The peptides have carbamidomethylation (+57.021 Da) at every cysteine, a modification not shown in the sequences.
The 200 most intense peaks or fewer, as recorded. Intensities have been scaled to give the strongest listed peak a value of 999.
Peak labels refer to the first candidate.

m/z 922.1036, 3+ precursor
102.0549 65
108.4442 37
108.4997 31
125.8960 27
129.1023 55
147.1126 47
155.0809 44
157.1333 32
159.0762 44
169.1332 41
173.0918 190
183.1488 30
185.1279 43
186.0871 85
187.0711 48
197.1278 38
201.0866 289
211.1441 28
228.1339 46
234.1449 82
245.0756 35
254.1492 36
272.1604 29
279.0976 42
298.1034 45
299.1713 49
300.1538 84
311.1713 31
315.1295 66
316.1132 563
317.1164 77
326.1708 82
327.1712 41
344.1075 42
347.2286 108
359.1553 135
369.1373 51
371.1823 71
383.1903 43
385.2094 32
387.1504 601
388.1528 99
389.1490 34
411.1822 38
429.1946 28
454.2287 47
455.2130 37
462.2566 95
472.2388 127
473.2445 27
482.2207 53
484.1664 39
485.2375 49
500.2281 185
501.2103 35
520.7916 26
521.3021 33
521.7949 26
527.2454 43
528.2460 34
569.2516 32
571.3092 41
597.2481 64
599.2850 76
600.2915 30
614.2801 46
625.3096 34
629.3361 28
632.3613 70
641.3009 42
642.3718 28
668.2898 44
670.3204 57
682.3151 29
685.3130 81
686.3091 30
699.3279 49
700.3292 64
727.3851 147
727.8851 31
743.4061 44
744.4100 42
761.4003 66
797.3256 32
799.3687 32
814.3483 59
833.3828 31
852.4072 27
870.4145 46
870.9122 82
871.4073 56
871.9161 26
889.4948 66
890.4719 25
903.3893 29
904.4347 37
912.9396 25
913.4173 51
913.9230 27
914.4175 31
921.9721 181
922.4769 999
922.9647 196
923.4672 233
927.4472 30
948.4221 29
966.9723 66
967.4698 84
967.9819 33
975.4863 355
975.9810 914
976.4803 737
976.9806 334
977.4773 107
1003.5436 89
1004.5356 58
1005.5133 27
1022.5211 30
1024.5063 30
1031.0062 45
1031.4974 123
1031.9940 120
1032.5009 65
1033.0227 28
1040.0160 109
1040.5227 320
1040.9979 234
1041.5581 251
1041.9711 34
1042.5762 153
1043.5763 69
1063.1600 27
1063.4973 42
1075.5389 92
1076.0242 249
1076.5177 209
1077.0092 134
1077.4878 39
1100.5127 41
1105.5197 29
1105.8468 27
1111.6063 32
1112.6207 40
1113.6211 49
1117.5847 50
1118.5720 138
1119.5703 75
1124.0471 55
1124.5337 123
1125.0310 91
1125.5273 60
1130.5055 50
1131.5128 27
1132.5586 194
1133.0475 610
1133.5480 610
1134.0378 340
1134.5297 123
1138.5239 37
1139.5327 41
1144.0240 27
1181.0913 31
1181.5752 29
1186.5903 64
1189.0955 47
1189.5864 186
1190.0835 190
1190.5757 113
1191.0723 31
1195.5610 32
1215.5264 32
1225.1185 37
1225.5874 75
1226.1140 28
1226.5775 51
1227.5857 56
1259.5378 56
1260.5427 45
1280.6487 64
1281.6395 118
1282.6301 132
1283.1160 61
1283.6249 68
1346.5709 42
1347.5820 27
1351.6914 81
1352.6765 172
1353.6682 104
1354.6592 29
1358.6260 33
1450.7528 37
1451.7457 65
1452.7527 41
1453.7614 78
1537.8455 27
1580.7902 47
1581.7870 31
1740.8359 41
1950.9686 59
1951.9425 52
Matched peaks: 147.11 -> y1; 234.14 -> y2; 347.23 -> y3; 462.26 -> y4; 632.36 -> y6; 761.40 -> y7; 889.49 -> y8; 1003.54 -> y9; 1118.57 -> y10; 1281.64 -> y11; 1352.68 -> y12; 1451.75 -> y13; 1580.79 -> y14; 1740.84 -> y15; 870.91 -> y15++; 927.45 -> y16++; 1950.97 -> y17; 975.98 -> y17++; 1076.02 -> y19++; 1133.05 -> y20++; 1189.59 -> y21++; 1225.12 -> y22++; 1282.63 -> y23++; 201.09 -> b2; 316.11 -> b3; 387.15 -> b4; 500.23 -> b5; 614.28 -> b6; 685.31 -> b7; 814.35 -> b8; 1024.51 -> b10; 129.10 -> y1-H2O; 743.41 -> y7-H2O; 966.97 -> y17-H2O++; 1031.50 -> y18-H2O++; 1124.05 -> y20-H2O++; 1124.53 -> y20-NH3++; 1181.09 -> y21-NH3++; 298.10 -> b3-H2O; 369.14 -> b4-H2O; 482.22 -> b5-H2O; 597.25 -> b6-NH3; 668.29 -> b7-NH3; 797.33 -> b8-NH3; 173.09 -> a2; 359.16 -> a4; 472.24 -> a5; 157.13 -> internal AI-CO; 159.08 -> internal DA-CO; 183.15 -> internal PL-CO; 185.13 -> internal AI; 186.09 -> internal NA; 187.07 -> internal DA; 211.14 -> internal PL; 228.13 -> internal IN; 245.08 -> internal ED; 279.10 -> internal YN[Deamidated]; 299.17 -> internal AIN; 300.15 -> internal DAI; 315.13 -> internal NAE; 389.15 -> internal CEV; 599.29 -> internal PLCEV; 670.32 -> internal PLCEVA; 102.05 -> imm. E; 317.12 -> b3 iso1; 388.15 -> b4 iso1; 473.24 -> a5 iso1; 600.29 -> internal PLCEV iso1; 744.41 -> y7-H2O iso1; 871.41 -> y15++ iso1; 871.92 -> y15++ iso2; 967.47 -> y17-H2O++ iso1; 976.48 -> y17++ iso1; 976.98 -> y17++ iso2; 977.48 -> y17++ iso3; 1031.99 -> y18-H2O++ iso1; 1032.50 -> y18-H2O++ iso2; 1076.52 -> y19++ iso1; 1119.57 -> y10 iso1; 1125.03 -> y20-NH3++ iso1; 1125.53 -> y20-NH3++ iso2; 1133.55 -> y20++ iso1; 1190.08 -> y21++ iso1; 1190.58 -> y21++ iso2; 1191.07 -> y21++ iso3; 1353.67 -> y12 iso1; 1452.75 -> y13 iso1; 1581.79 -> y14 iso1
Shortlist: {"AEDAINAEPLCEVAYN[Deamidated]NKEGIDLSK": "95%"}
Monoisotopic mass: 2763.2909 Da
Intensity explained: 58%
Bonds covered: 22 of 24
Neutral mass: 2763.289 Da
Order not fixed by the main ion series: A1-E2, G20-I21

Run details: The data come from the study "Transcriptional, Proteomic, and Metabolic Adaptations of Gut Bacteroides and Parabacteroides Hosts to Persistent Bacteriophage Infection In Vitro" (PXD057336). Digestion of the proteins employed trypsin. Fragmentation by HCD; spectra measured on Orbitrap Exploris 480.